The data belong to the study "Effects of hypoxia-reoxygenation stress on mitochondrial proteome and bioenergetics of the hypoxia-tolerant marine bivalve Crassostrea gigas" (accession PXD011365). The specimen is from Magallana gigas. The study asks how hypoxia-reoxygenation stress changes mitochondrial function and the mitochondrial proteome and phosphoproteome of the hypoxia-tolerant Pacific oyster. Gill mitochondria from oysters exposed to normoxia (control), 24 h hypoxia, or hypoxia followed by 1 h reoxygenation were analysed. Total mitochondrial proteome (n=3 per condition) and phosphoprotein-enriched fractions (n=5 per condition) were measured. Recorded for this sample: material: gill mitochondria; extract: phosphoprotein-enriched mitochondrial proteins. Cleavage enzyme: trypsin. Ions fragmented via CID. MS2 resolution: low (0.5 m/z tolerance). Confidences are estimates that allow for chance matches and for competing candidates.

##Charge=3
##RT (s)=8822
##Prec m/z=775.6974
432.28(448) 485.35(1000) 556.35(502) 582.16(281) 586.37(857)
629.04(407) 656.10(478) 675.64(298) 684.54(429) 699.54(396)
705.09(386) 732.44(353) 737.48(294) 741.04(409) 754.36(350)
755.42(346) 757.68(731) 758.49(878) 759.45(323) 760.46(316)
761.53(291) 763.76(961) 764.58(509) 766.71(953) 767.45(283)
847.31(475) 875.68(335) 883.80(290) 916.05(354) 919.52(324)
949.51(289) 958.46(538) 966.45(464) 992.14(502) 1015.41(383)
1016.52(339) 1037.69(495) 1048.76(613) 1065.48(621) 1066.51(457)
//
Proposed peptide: no reliable match
Neutral mass: 2324.070 Da